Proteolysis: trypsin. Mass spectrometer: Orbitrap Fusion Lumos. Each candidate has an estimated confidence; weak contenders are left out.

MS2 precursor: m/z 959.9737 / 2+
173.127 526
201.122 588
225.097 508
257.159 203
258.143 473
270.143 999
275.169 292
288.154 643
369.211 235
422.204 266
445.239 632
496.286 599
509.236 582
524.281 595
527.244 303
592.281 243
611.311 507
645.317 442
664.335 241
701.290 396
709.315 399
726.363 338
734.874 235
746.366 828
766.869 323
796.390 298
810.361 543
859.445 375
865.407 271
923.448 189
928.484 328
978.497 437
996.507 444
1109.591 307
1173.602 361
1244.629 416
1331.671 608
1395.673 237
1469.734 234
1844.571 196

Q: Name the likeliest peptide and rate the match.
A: SLSVHSANSLITAESM[+15.9949]QK
Confidence: very strong, 99%

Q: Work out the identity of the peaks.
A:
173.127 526 a2
201.122 588 b2
225.097 508 internal HS
257.159 203 y2-H2O
258.143 473 y2-NH3
270.143 999 b3-H2O
275.169 292 y2
288.154 643 b3
369.211 235 b4-H2O
422.204 266 y3
445.239 632 y4-CH4SO
496.286 599 a5
509.236 582 y4
524.281 595 b5
527.244 303 ?
592.281 243 ?
611.311 507 b6
645.317 442 y6-CH4SO
664.335 241 b7-H2O
701.290 396 ?
709.315 399 y6
726.363 338 ?
734.874 235 y14-CH4SO^2
746.366 828 y7-CH4SO
766.869 323 y14^2
796.390 298 b8
810.361 543 y7
859.445 375 y8-CH4SO
865.407 271 b9-H2O
923.448 189 y8
928.484 328 ?
978.497 437 b10-H2O
996.507 444 b10
1109.591 307 b11
1173.602 361 y11-CH4SO
1244.629 416 ?
1331.671 608 y13-CH4SO
1395.673 237 y13
1469.734 234 ?
1844.571 196 ?

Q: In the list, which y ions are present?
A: y2, y3, y4, y6, y7, y8, y13 and y14.